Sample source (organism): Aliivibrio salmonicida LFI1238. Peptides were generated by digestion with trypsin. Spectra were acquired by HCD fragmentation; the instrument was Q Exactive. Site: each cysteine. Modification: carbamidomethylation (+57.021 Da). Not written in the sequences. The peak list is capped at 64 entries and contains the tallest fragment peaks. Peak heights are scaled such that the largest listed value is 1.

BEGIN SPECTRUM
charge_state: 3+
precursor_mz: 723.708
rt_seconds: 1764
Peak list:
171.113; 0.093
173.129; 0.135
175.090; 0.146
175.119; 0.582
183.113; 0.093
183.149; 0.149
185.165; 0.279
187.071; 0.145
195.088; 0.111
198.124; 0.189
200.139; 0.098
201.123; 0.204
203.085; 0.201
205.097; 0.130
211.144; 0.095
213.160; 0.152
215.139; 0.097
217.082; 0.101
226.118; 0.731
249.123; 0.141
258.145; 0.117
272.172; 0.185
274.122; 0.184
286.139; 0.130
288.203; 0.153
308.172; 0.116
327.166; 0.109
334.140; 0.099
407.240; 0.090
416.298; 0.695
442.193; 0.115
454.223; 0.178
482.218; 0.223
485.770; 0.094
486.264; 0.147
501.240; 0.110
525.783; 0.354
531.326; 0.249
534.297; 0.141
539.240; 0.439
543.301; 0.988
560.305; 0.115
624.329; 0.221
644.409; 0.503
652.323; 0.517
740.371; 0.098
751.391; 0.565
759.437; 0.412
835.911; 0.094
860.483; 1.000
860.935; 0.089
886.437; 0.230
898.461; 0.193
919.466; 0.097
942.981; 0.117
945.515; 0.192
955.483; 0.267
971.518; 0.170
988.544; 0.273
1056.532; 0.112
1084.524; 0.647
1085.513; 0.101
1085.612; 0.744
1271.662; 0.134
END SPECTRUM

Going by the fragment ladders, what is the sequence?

The precursor m/z of 723.708 at charge 3+ translates to a neutral mass of 2168.102 Da.

y-ion ladder, read starting at the C-terminus, from H2O plus a proton (19.018):
y1 175.119: +156.101 = R
y2 288.203: +113.084 = L/I
y3 416.298: +128.095 = K
y4 531.326: +115.028 = D
y5 644.409: +113.083 = L/I
y6 759.437: +115.028 = D
y7 860.483: +101.046 = T
y8 988.544: +128.061 = Q
y(n) 1271.662: +283.118 = possibly P + W
What remains between the final y ion and the whole peptide (MH+)? 897.45 = an open gap

From a start of one proton (1.007), the b ions read from the N-terminal end:
b2 203.085: +202.078 = possibly A + M, or D + S, or T + T
b3 274.122: +71.037 = A
b5 482.218: +208.096 = possibly A + H
b6 539.240: +57.022 = G
b7 652.323: +113.083 = L/I
b8 751.391: +99.068 = V
b9 898.461: +147.070 = F
b10 955.483: +57.022 = G
b11 1084.524: +129.041 = E

From b 1084.524, y 988.544 and the neutral mass: 97.05 = P

Combined: [gap 202.078]A[gap 208.096]GLVFGEPQTDLDKLR. These steps give only the mass of each gap. L = Leu or Ile.

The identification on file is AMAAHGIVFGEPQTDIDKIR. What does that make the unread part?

- AM: calculated 202.078, observed 202.078
- AH: calculated 208.096, observed 208.096
Total: 2168.105 Da calculated, 2168.102 Da from the precursor.

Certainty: 99%
Peak labels: 171.113 is int GI, 175.090 is a2+, 175.119 is y1+, 185.165 is int IV-CO, 187.071 is int GE, 195.088 is int HG, 198.124 is int PQ-CO, 200.139 is y3-NH3++, 203.085 is b2+, 205.097 is int FG, 213.160 is int IV, 217.082 is int TD, 226.118 is int PQ, 274.122 is b3+, 288.203 is y2+, 308.172 is int HGI, 327.166 is int PQT, 334.140 is int FGE, 407.240 is int HGIV, 416.298 is y3+, 442.193 is int PQTD, 454.223 is a5+, 482.218 is b5+, 485.770 is y8-H2O++, 486.264 is y8-NH3++, 531.326 is y4+, 534.297 is y9-H2O++, 539.240 is b6+, 543.301 is y9++, 624.329 is a7+, 644.409 is y5+, 652.323 is b7+, 751.391 is b8+, 759.437 is y6+, 860.483 is y7+, 898.461 is b9+, 955.483 is b10+, 971.518 is y8-NH3+, 988.544 is y8+, 1056.532 is a11+, 1084.524 is b11+, 1271.662 is y11+